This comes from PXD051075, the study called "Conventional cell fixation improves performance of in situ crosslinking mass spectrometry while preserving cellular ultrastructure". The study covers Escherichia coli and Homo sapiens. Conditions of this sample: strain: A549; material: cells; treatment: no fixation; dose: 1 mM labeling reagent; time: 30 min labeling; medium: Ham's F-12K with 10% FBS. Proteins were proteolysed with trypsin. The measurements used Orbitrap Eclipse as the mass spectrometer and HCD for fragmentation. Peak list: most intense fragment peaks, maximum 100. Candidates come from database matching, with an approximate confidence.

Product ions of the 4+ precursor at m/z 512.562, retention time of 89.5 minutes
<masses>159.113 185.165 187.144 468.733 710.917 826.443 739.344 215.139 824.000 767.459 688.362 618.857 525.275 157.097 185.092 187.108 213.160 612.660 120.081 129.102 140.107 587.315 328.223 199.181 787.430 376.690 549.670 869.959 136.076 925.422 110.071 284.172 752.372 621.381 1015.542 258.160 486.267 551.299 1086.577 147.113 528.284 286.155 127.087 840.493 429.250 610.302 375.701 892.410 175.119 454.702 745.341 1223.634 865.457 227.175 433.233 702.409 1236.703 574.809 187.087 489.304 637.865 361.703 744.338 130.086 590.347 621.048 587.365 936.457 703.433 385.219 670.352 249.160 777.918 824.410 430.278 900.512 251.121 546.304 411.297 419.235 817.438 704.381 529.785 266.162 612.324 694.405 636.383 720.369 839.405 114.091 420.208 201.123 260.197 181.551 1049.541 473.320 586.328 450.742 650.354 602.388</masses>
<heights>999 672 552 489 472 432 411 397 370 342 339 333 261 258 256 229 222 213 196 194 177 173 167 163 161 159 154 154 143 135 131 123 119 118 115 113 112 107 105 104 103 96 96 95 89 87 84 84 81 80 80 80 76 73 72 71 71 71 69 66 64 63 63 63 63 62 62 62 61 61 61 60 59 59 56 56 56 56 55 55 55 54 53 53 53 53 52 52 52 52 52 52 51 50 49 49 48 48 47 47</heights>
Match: SVTLLIK(prop)GPNKHTLTQIK 90%
Calculated mass: 2046.2201 Da
Organism: Homo sapiens
Precursor neutral mass: 2046.219 Da
Order not shown by the fragments: S1-V2, P9-K11, T15-Q16
Interpreted peaks: imm H 110.07, y1-H2O 129.10, y1-NH3 130.09, y1 147.11, a2 159.11, b2 187.11, y2 260.20, int. TLL 328.22, int. LIK(prop) 411.30, y4 489.30, y14 3+ 549.67, y15 3+ 587.37, y10 2+ 590.35, y5 602.39, y11 2+ 618.86, y16 3+ 621.05, y16 3+ isotope 621.38, y12-NH3 2+ 702.41, y6 703.43, y12 2+ 710.92, y13 2+ 767.46, y14 2+ 824.00, y7 840.49, y11 1236.70